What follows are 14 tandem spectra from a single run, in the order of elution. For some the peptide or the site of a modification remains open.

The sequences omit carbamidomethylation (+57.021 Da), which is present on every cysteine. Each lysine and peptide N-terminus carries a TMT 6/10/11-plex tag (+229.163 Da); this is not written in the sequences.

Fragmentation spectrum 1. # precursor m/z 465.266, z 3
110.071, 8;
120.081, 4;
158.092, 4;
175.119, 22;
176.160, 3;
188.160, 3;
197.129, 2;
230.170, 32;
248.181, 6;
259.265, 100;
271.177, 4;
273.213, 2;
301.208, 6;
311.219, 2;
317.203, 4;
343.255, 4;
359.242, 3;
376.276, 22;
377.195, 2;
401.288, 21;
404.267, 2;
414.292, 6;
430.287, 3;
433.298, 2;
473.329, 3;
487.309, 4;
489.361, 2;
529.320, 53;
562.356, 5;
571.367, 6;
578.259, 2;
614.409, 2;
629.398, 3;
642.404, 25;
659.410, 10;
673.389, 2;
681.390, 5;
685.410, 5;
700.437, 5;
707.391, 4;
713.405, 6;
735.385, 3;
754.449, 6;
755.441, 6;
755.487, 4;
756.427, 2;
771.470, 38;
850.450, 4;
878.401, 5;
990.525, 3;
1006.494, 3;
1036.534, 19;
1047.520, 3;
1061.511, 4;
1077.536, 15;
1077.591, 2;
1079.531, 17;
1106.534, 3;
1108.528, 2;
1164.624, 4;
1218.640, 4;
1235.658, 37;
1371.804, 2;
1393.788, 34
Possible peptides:
1) SIGPEPWK + a sodium ion in place of a proton (+21.982 Da) (site open) | 0.40
2) something unlisted | 0.60
Peak identities: [(230.170, "cleaved tag"), (317.203, "b1"), (376.276, "y1"), (430.287, "b2"), (487.309, "b3"), (562.356, "y2"), (659.410, "y3"), (707.391, "a5"), (735.385, "b5"), (1077.591, "y7"), (1393.788, "precursor")]

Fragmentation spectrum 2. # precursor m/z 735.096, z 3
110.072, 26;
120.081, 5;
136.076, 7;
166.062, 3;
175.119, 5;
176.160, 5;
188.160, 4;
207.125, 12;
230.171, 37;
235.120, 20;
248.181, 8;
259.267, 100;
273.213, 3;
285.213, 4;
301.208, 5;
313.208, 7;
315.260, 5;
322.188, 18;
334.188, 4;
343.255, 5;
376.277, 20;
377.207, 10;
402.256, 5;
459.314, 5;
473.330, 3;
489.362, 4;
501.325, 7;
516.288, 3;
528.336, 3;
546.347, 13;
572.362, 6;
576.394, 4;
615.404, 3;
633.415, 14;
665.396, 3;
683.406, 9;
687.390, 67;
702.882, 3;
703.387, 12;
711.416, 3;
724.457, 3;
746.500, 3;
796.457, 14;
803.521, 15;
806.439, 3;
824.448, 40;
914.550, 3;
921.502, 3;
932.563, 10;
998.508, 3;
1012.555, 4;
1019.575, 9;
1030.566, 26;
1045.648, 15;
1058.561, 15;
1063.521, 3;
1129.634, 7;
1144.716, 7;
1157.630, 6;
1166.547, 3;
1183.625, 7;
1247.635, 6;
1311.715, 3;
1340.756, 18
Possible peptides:
1) ATVADHPHVLEGIGSLK with an M+1 precursor | 0.99
Modified residues: only the fixed ones
From protein: Putative phosphatase YkrA (ykrA, Q45494)
Order not fixed by the main ion series: none
Peak identities: [(110.072, "imm. H"), (207.125, "HP-CO internal"), (230.171, "cleaved tag"), (235.120, "HP internal"), (273.213, "a1"), (301.208, "b1"), (334.188, "PHV internal"), (376.277, "y1"), (402.256, "b2"), (473.330, "a3"), (489.362, "y2"), (501.325, "b3"), (572.362, "b4"), (576.394, "y3"), (615.404, "y4-H2O"), (633.415, "y4"), (687.390, "b5"), (746.500, "y5"), (796.457, "a6"), (803.521, "y6"), (806.439, "b6-H2O"), (824.448, "b6"), (914.550, "y7-H2O"), (921.502, "b7"), (932.563, "y7"), (1030.566, "a8"), (1045.648, "y8"), (1058.561, "b8"), (1129.634, "a9"), (1144.716, "y9"), (1157.630, "b9")]

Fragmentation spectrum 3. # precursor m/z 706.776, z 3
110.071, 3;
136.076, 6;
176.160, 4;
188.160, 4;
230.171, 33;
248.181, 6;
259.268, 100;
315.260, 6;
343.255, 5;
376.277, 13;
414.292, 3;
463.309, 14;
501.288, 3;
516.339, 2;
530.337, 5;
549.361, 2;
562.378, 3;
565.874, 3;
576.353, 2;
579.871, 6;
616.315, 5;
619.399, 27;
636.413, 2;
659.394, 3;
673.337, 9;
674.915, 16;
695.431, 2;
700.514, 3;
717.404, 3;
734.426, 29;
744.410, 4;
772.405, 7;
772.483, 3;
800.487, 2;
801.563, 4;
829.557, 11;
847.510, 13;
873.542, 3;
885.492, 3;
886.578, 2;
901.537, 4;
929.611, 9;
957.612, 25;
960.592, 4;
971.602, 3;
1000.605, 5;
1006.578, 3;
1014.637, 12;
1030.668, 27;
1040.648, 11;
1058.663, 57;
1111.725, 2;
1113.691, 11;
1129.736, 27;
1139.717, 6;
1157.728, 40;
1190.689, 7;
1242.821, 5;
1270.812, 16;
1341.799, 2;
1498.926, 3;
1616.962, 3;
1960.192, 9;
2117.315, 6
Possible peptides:
1) LKEQTVIIN(+0.98)GVSK with an M+1 precursor | 0.90
Modified residues: deamidation on N9
From protein: Aspartate aminotransferase (aspB, P53001)
Order not fixed by the main ion series: none
Peak identities: [(230.171, "cleaved tag"), (315.260, "a1"), (343.255, "b1"), (376.277, "y1"), (463.309, "y2"), (530.337, "y8++"), (562.378, "y3"), (619.399, "y4"), (700.514, "b2"), (717.404, "y5-NH3"), (734.426, "y5"), (801.563, "a3"), (829.557, "b3"), (847.510, "y6"), (957.612, "b4"), (960.592, "y7"), (1030.668, "a5"), (1040.648, "b5-H2O"), (1058.663, "b5"), (1129.736, "a6"), (1139.717, "b6-H2O"), (1157.728, "b6"), (1242.821, "a7"), (1270.812, "b7"), (1498.926, "b9"), (2117.315, "precursor")]

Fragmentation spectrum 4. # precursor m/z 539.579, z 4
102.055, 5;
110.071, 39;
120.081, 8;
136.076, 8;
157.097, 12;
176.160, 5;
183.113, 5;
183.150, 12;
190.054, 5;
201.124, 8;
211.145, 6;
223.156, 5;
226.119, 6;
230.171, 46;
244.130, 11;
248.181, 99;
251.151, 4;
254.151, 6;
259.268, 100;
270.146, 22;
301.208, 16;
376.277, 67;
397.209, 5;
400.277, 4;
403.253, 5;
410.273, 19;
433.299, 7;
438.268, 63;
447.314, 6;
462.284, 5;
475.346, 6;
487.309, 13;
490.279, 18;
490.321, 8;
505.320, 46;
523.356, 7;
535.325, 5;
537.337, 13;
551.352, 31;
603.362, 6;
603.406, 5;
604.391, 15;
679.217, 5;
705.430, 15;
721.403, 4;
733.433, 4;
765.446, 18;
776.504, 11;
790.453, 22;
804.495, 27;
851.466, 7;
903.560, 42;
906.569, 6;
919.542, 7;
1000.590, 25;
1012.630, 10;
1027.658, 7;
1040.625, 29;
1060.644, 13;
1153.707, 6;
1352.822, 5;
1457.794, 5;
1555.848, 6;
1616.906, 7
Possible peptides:
1) AHIPGVVHIPLGEVEK with an M+2 precursor | 0.99
Modified residues: only the fixed ones
From protein: Putative sulfur carrier protein YrkF (yrkF, P54433)
Order not fixed by the main ion series: P4-G5, P10-L11
Peak identities: [(102.055, "imm. E"), (110.071, "imm. H"), (157.097, "GV internal"), (183.150, "IP-CO internal"), (211.145, "IP internal"), (223.156, "HI-CO internal"), (230.171, "cleaved tag"), (251.151, "HI internal"), (254.151, "PGV internal"), (301.208, "b1"), (376.277, "y1"), (397.209, "PLGE internal"), (410.273, "a2"), (438.268, "b2"), (487.309, "y2-H2O"), (490.279, "PGVVH internal"), (505.320, "y2"), (523.356, "a3"), (551.352, "b3"), (603.362, "PGVVHI internal"), (604.391, "y3"), (705.430, "b5"), (733.433, "y4"), (776.504, "a6"), (790.453, "y5"), (804.495, "b6"), (903.560, "b7"), (1000.590, "y7"), (1012.630, "a8"), (1040.625, "b8"), (1153.707, "b9")]

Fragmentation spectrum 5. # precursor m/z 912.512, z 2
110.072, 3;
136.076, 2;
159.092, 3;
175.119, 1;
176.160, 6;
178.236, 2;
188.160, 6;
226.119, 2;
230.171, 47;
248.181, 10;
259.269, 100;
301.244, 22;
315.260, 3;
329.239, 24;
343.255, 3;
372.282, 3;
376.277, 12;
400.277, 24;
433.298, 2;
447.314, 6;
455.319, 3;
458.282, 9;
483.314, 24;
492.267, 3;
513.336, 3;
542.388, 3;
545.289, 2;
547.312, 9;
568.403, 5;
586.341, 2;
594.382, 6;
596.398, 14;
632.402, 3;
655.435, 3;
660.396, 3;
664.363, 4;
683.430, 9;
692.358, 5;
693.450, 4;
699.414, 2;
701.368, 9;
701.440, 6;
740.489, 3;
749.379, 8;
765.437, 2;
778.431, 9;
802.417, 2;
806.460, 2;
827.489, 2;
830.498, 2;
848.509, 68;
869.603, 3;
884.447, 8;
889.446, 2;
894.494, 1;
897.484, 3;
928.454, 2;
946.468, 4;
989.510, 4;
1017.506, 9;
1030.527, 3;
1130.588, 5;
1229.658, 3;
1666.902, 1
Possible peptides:
1) LDQDTSGAIVFAK with an M+1 precursor | 0.90
Modified residues: only the fixed ones
From protein: Uncharacterized RNA pseudouridine synthase YhcT (yhcT, P54604)
Order not fixed by the main ion series: none
Peak identities: [(230.171, "cleaved tag"), (315.260, "a1"), (343.255, "b1"), (376.277, "y1"), (447.314, "y2"), (458.282, "b2"), (586.341, "b3"), (594.382, "y3"), (693.450, "y4"), (701.368, "b4"), (802.417, "b5"), (889.446, "b6"), (928.454, "b7-H2O"), (946.468, "b7"), (989.510, "a8"), (1017.506, "b8"), (1130.588, "b9"), (1229.658, "b10")]

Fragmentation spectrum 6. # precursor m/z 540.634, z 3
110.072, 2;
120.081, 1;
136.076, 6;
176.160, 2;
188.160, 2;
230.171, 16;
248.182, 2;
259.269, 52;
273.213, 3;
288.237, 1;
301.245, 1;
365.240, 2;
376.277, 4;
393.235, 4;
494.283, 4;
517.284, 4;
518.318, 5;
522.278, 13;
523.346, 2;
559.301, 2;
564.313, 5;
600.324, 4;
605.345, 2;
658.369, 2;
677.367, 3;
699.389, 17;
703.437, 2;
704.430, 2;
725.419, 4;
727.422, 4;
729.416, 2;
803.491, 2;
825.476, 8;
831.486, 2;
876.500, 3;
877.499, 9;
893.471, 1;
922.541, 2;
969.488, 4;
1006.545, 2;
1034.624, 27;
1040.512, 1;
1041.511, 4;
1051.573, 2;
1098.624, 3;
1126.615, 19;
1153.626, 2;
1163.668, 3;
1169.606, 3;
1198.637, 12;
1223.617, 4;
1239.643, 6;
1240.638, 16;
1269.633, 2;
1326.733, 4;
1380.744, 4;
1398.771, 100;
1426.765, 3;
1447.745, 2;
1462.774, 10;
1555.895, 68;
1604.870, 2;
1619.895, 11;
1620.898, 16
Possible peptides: unassigned

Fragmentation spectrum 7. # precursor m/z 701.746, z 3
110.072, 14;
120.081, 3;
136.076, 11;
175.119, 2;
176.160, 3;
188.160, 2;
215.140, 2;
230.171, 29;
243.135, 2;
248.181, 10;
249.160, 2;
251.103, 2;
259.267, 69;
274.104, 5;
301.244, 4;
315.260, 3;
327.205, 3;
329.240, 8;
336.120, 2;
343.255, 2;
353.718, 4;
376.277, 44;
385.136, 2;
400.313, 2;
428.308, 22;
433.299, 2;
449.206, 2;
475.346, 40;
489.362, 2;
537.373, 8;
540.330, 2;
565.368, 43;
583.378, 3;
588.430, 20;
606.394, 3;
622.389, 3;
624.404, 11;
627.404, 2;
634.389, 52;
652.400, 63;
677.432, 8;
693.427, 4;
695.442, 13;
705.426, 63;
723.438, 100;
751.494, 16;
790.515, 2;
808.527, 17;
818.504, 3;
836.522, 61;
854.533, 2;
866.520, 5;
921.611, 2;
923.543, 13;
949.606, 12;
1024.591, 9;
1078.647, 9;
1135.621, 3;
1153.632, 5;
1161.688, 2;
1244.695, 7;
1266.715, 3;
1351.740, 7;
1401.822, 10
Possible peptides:
1) VVHSALLETGDYLVK with an M+1 precursor | 0.99
Modified residues: only the fixed ones
From protein: Mannitol-1-phosphate 5-dehydrogenase (mtlD, P42957)
Order not fixed by the main ion series: none
Peak identities: [(110.072, "imm. H"), (136.076, "imm. Y"), (215.140, "LE-CO internal"), (230.171, "cleaved tag"), (243.135, "LE internal"), (274.104, "TGD internal"), (301.244, "a1"), (329.240, "b1"), (336.120, "GDY internal"), (376.277, "y1"), (400.313, "a2"), (428.308, "b2"), (449.206, "GDYL internal"), (475.346, "y2"), (537.373, "a3"), (565.368, "b3"), (588.430, "y3"), (624.404, "a4"), (634.389, "b4-H2O"), (652.400, "b4"), (695.442, "a5"), (705.426, "b5-H2O"), (723.438, "b5"), (751.494, "y4"), (808.527, "a6"), (818.504, "b6-H2O"), (836.522, "b6"), (866.520, "y5"), (921.611, "a7"), (923.543, "y6"), (949.606, "b7"), (1024.591, "y7"), (1078.647, "b8"), (1135.621, "y8-H2O"), (1153.632, "y8"), (1161.688, "b9-H2O"), (1266.715, "y9"), (1351.740, "b11")]

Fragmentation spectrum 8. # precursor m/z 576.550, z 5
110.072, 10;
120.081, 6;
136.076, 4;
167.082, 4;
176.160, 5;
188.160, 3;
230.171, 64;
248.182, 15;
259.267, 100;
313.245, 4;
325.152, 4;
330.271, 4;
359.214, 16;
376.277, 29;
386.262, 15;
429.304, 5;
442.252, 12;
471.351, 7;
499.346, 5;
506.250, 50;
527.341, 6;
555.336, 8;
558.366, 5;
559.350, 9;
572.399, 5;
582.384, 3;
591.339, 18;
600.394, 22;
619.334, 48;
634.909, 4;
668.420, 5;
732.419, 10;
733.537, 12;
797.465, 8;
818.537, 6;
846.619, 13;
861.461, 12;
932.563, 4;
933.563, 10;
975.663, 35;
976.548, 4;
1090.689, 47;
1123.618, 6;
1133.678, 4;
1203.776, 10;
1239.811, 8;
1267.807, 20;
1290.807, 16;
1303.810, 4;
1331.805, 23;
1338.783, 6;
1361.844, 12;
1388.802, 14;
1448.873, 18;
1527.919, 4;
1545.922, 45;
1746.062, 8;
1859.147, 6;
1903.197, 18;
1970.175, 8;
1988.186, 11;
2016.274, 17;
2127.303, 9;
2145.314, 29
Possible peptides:
1) EM(+15.99)LLELKPSASIDEIKK with an M+2 precursor | 0.99
Modified residues: oxidation on M2
From protein: Putative endonuclease MutS2 (mutSB, P94545)
Order not fixed by the main ion series: none
Peak identities: [(230.171, "cleaved tag"), (359.214, "b1"), (376.277, "y1"), (442.252, "b2-CH4SO"), (471.351, "LK internal"), (506.250, "b2"), (555.336, "b3-CH4SO"), (582.384, "ELK-H2O internal"), (591.339, "a3"), (600.394, "ELK internal"), (619.334, "b3"), (668.420, "b4-CH4SO"), (732.419, "b4"), (733.537, "y2"), (797.465, "b5-CH4SO"), (846.619, "y3"), (861.461, "b5"), (975.663, "y4"), (1090.689, "y5"), (1203.776, "y6"), (1267.807, "b7-CH4SO"), (1290.807, "y7"), (1303.810, "a7"), (1331.805, "b7"), (1361.844, "y8"), (1448.873, "y9"), (1527.919, "y10-H2O"), (1545.922, "y10"), (1903.197, "y11"), (2016.274, "y12"), (2127.303, "y13-H2O"), (2145.314, "y13")]

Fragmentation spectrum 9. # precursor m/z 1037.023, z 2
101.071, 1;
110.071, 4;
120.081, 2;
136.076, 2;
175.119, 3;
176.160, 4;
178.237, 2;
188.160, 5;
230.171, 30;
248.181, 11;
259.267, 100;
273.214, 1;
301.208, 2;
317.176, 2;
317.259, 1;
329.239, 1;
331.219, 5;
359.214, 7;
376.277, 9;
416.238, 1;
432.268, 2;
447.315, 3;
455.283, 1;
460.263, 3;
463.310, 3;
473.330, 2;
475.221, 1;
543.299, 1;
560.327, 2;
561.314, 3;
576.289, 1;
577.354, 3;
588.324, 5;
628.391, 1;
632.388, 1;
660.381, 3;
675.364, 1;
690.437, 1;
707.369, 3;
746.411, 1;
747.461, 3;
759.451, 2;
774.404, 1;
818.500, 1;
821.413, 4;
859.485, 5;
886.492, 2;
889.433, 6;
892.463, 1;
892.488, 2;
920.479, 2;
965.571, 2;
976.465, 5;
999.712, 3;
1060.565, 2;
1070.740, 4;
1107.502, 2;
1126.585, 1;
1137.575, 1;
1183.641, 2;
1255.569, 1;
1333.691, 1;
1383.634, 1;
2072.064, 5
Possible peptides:
1) ETQWDSMFAGLNSK with an M+1 precursor | 0.90
Modified residues: only the fixed ones
From protein: L-cystine-binding protein TcyA (tcyA, P42199)
Order not fixed by the main ion series: none
Peak identities: [(101.071, "imm. Q"), (120.081, "imm. F"), (230.171, "cleaved tag"), (331.219, "a1"), (359.214, "b1"), (376.277, "y1"), (432.268, "a2"), (460.263, "b2"), (463.310, "y2"), (560.327, "a3"), (577.354, "y3"), (588.324, "b3"), (690.437, "y4"), (746.411, "a4"), (747.461, "y5"), (774.404, "b4"), (818.500, "y6"), (889.433, "b5"), (965.571, "y7"), (976.465, "b6"), (1107.502, "b7"), (1183.641, "y9"), (2072.064, "precursor")]

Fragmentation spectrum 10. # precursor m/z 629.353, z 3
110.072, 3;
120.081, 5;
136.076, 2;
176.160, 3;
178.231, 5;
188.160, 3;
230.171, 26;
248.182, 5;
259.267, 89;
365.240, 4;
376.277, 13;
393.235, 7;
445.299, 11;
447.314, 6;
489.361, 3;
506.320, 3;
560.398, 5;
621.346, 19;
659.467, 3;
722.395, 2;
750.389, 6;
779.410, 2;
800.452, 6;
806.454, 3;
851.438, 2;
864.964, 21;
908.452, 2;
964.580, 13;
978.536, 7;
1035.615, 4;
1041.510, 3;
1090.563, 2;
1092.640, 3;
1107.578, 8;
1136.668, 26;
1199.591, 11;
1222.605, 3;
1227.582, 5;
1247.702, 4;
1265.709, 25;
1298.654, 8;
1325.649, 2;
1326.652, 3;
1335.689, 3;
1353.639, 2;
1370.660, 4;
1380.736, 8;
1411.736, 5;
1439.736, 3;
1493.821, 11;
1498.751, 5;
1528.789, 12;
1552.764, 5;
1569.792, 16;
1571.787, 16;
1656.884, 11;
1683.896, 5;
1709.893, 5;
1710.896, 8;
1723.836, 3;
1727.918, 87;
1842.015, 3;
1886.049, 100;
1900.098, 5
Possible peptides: unidentified

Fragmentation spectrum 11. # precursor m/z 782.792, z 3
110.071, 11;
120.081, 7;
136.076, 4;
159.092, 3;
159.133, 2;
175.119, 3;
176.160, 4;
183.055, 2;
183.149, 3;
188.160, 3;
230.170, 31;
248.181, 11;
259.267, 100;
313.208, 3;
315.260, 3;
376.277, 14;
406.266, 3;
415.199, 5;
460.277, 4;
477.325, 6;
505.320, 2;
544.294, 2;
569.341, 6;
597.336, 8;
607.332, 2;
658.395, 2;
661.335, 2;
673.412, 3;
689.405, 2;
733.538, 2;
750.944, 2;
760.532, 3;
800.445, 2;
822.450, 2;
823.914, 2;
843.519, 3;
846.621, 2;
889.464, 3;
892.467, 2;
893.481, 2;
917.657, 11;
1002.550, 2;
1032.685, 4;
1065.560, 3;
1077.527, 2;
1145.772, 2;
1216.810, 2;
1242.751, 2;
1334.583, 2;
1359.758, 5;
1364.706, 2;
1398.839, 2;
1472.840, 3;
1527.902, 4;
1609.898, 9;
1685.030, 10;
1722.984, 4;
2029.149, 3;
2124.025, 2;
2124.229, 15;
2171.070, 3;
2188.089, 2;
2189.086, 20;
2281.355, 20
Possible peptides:
1) M(+15.99)FHPIEEALDALKK with an M+1 precursor | 0.99
Modified residues: oxidation on M1
From protein: Riboflavin biosynthesis protein RibBA (ribBA, P17620)
Order not fixed by the main ion series: M1-H3, P4-E7
Peak identities: [(110.071, "imm. H"), (120.081, "imm. F"), (230.170, "cleaved tag"), (376.277, "y1"), (460.277, "b2-CH4SO"), (597.336, "b3-CH4SO"), (661.335, "b3"), (733.538, "y2"), (846.621, "y3"), (917.657, "y4"), (1032.685, "y5"), (1065.560, "b7-CH4SO"), (1145.772, "y6"), (1216.810, "y7"), (1364.706, "b10-CH4SO"), (1685.030, "y11")]

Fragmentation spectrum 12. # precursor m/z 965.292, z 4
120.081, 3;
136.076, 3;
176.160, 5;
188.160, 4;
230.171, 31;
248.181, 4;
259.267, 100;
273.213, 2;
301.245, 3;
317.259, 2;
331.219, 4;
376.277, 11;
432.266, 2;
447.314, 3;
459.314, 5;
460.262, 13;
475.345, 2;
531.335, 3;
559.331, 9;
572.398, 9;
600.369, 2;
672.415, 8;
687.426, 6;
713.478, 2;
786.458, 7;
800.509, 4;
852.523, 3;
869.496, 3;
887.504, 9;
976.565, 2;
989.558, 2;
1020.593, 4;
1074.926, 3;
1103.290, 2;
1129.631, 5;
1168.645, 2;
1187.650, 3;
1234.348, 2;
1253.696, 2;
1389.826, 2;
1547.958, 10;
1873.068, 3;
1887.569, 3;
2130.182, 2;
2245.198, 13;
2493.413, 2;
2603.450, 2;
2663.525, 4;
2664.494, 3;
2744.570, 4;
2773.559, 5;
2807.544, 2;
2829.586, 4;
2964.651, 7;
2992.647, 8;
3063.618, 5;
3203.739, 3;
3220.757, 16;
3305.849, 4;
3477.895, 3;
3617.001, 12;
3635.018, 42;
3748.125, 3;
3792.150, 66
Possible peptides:
1) TEVLNTLEGLSKEEQDKGLGYIDIM(+15.99)K with an M+2 precursor | 0.99
Modified residues: oxidation on M25
From protein: High-affinity zinc uptake system protein ZnuA (znuA, O34966)
Order not fixed by the main ion series: L7-E8, G9-E13, E14-Q15, K17-G20, I22-D23, I24-M25
Peak identities: [(136.076, "imm. Y"), (230.171, "cleaved tag"), (331.219, "b1"), (376.277, "y1"), (432.266, "a2"), (459.314, "y2-CH4SO"), (460.262, "b2"), (531.335, "a3"), (559.331, "b3"), (572.398, "y3-CH4SO"), (672.415, "b4"), (687.426, "y4-CH4SO"), (786.458, "b5"), (800.509, "y5-CH4SO"), (869.496, "b6-H2O"), (887.504, "b6"), (1020.593, "y7-CH4SO"), (1129.631, "b8"), (1168.645, "b9-H2O"), (1547.958, "y10-CH4SO"), (1873.068, "b13"), (2130.182, "b15"), (2245.198, "b16"), (2493.413, "y16-CH4SO"), (2663.525, "y18-CH4SO"), (2829.586, "b20"), (2964.651, "a21"), (2992.647, "b21"), (3203.739, "b23-NH3"), (3220.757, "b23")]

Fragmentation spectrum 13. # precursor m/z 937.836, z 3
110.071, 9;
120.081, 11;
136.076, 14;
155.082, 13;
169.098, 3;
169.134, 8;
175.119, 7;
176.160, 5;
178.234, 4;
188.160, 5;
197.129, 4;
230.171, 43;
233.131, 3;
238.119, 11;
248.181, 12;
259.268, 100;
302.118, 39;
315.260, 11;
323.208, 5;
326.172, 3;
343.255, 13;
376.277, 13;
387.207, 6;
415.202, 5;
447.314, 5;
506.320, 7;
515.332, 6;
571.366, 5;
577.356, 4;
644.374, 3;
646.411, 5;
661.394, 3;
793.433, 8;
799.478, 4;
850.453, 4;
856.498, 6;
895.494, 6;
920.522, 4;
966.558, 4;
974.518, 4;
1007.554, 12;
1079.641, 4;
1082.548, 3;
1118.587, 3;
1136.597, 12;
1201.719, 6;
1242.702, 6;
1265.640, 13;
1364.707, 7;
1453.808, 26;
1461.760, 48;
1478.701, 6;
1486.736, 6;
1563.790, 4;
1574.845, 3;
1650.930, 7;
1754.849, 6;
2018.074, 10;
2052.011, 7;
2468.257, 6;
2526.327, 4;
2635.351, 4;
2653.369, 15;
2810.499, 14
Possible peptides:
1) IYATDGYSLENIYLANIAQAK with a sodium ion in place of a proton (+21.982 Da); the site is not settled | 0.75
2) something unlisted | 0.25
Peak identities: [(136.076, "imm. Y"), (230.171, "cleaved tag"), (315.260, "a1"), (343.255, "b1"), (376.277, "y1"), (447.314, "y2"), (506.320, "b2"), (577.356, "b3"), (646.411, "y4"), (793.433, "b5"), (850.453, "b6"), (1082.548, "b8-H2O"), (1478.701, "b11"), (1754.849, "b13")]

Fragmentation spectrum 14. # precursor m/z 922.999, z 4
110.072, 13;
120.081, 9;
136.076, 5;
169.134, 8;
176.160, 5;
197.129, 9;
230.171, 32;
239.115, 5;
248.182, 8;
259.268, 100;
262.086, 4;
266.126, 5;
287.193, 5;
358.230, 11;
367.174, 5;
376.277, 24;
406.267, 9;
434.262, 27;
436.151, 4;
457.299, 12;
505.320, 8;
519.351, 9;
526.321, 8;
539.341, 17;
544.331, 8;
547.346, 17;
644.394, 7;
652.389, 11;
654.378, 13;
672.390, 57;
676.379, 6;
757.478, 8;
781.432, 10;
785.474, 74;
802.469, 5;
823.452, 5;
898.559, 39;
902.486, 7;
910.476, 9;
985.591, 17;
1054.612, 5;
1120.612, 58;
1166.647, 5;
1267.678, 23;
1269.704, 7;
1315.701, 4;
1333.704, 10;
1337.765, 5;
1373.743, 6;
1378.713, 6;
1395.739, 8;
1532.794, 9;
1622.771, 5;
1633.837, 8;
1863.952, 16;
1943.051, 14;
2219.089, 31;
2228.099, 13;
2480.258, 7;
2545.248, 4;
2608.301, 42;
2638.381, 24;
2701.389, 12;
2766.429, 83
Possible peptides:
1) QVSQLISSNM(+15.99)IDLAPVITHQFPLEEFEK with an M+1 precursor | 0.98
Modified residues: oxidation on M10
From protein: L-threonine 3-dehydrogenase (tdh, O31776)
Order not fixed by the main ion series: S8-M10, I11-A14, P15-I17, P22-L23
Peak identities: [(110.072, "imm. H"), (120.081, "imm. F"), (169.134, "PV-CO internal"), (197.129, "PV internal"), (230.171, "cleaved tag"), (239.115, "TH internal"), (262.086, "NM(+15.99) internal"), (266.126, "HQ internal"), (358.230, "b1"), (367.174, "THQ internal"), (376.277, "y1"), (436.151, "SSNM(+15.99) internal"), (457.299, "b2"), (505.320, "y2"), (526.321, "b3-H2O"), (544.331, "b3"), (644.394, "a4"), (652.389, "y3"), (654.378, "b4-H2O"), (672.390, "b4"), (676.379, "PVITHQ internal"), (757.478, "a5"), (781.432, "y4"), (785.474, "b5"), (898.559, "b6"), (910.476, "y5"), (985.591, "b7"), (1054.612, "b8-H2O"), (1120.612, "y7"), (1267.678, "y8"), (1269.704, "b10-CH4SO"), (1315.701, "b10-H2O"), (1333.704, "b10"), (1378.713, "y9-NH3"), (1395.739, "y9"), (1532.794, "y10"), (1633.837, "y11"), (1943.051, "y14")]

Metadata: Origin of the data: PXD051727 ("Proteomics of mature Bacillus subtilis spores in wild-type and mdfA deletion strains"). Source species: Bacillus subtilis PY79. Sample conditions: strain: PY79; material: mature spores; extract: high pH reversed-phase peptide fraction; fraction: 5. Proteins were digested with trypsin. The instrument used was Orbitrap Fusion.